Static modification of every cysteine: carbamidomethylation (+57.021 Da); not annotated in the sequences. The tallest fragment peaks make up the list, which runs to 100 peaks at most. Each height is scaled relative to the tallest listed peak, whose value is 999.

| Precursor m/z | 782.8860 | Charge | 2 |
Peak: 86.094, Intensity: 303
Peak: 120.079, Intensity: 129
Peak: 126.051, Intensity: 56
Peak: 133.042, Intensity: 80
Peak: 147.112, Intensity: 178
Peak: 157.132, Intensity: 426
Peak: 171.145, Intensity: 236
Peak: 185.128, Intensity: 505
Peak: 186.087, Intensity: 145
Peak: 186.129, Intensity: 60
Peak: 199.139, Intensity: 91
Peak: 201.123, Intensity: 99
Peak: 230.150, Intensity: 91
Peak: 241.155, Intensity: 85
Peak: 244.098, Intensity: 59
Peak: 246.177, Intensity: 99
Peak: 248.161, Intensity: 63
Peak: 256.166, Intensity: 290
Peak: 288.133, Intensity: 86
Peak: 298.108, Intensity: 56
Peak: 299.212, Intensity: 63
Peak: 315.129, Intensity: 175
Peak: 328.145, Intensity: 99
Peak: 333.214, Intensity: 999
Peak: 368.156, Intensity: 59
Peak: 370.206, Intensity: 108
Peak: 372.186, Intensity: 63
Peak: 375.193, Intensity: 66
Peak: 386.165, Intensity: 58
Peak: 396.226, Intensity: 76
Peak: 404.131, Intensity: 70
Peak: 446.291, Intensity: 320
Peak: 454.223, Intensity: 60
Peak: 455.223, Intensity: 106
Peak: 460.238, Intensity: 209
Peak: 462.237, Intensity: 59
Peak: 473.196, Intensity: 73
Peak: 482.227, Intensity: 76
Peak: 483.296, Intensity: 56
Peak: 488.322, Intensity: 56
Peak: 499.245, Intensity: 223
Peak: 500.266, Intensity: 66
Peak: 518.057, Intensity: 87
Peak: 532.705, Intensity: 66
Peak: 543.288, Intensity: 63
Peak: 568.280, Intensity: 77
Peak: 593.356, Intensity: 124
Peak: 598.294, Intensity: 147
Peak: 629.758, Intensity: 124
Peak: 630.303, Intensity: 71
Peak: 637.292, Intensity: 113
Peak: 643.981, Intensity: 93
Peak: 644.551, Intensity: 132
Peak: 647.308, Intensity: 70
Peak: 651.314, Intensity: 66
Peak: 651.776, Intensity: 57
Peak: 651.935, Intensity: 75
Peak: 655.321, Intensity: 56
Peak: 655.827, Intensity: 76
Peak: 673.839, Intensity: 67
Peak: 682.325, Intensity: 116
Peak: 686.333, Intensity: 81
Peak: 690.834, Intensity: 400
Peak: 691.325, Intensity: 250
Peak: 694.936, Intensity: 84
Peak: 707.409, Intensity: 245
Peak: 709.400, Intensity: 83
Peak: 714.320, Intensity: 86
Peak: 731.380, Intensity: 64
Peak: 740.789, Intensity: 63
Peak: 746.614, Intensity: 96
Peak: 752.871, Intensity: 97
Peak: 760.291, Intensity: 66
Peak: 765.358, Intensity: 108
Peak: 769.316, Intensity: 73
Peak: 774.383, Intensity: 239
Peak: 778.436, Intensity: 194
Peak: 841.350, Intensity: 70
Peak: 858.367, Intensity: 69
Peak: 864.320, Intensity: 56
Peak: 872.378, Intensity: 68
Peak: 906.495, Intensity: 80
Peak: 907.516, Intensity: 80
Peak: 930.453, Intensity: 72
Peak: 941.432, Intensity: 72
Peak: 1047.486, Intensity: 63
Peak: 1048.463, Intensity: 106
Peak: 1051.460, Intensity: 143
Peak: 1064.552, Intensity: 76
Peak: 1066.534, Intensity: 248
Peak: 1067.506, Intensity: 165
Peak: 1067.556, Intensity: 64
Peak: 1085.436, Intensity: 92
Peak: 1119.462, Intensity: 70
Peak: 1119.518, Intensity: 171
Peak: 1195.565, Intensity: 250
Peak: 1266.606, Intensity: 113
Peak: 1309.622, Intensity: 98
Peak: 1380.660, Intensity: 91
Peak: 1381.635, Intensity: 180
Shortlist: {"AIANECQANFISVK": "high, 90%"}
Elemental formula: C67H109N19O22S
Monoisotopic mass: 1563.7715 Da
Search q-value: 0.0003
Precursor neutral mass: 1563.757 Da
Order not shown by the fragments: A1-I2
Identified fragments: imm L/I (86.094), imm F (120.079), imm C(cam) (133.042), y1 (147.112), a2 (157.132), b2 (185.128), int(AN) (186.087), int(IS) (201.123), y2 (246.177), b3 (256.166), int(ANE) (315.129), y3 (333.214), b4 (370.206), y4 (446.291), int(NFIS) (462.237), b5-NH3 (482.227), b5 (499.245), y5 (593.356), y10(2+) (598.294), y11(2+) (655.321), y11(2+)+i (655.827), y12-NH3(2+) (682.325), y12(2+) (690.834), y6 (707.409), b7-H2O (769.316), prec-NH3(2+) (774.383), y7 (778.436), b8-NH3 (841.350), b8 (858.367), y8 (906.495), y9 (1066.534), y10 (1195.565), y11 (1309.622), y12 (1380.660)

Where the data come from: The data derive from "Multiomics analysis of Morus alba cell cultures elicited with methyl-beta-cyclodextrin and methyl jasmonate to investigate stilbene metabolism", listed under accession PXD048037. Sample source (organism): Morus alba. The sample: material: suspension culture cells; extract: total protein, phenol extraction, tryptic digest; treatment: control (unelicited); time: 72 h. Proteins were digested with trypsin. Peptides were fragmented with CID and the spectra were recorded on 6550 iFunnel Q-TOF LC/MS.